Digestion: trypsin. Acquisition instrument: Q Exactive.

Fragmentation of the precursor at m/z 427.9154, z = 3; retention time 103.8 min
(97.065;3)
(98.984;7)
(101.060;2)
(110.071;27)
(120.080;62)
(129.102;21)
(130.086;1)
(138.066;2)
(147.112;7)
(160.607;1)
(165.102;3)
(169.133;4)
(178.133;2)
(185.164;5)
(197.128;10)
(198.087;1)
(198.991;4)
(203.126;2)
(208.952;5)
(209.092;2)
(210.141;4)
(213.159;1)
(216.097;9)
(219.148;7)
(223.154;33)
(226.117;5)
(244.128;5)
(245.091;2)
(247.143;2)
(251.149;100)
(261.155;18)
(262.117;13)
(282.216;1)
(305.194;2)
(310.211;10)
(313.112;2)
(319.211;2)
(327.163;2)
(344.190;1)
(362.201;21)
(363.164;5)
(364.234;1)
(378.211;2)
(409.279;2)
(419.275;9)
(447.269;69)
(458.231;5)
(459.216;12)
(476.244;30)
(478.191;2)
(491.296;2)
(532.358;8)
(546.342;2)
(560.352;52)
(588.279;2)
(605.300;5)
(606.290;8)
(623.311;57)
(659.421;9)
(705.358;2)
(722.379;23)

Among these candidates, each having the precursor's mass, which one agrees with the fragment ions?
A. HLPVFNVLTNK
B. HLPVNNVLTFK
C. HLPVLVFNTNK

Candidate C: HLPVLVFNTNK. Count of matched b and y ions: 5 for A, 3 for B and 10 for C.

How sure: confident, 99%
Fragment annotation: 110.071: immonium H; 120.080: immonium F; 129.102: y1-H2O; 130.086: y1-NH3; 147.112: y1; 169.133: internal PV-CO; 185.164: internal VL-CO; 197.128: internal PV; 198.087: internal NT-H2O; 213.159: internal VL; 216.097: internal NT; 219.148: internal VF-CO; 223.154: a2; 244.128: y2-NH3; 247.143: internal VF; 251.149: b2; 261.155: y2; 262.117: internal FN; 310.211: internal LPV; 344.190: y3-H2O; 362.201: y3; 363.164: internal FNT; 409.279: internal PVLV; 419.275: a4; 447.269: b4; 458.231: y4-H2O; 459.216: y4-NH3; 476.244: y4; 532.358: a5; 560.352: b5; 605.300: y5-H2O; 606.290: y5-NH3; 623.311: y5; 659.421: b6; 705.358: y6-NH3; 722.379: y6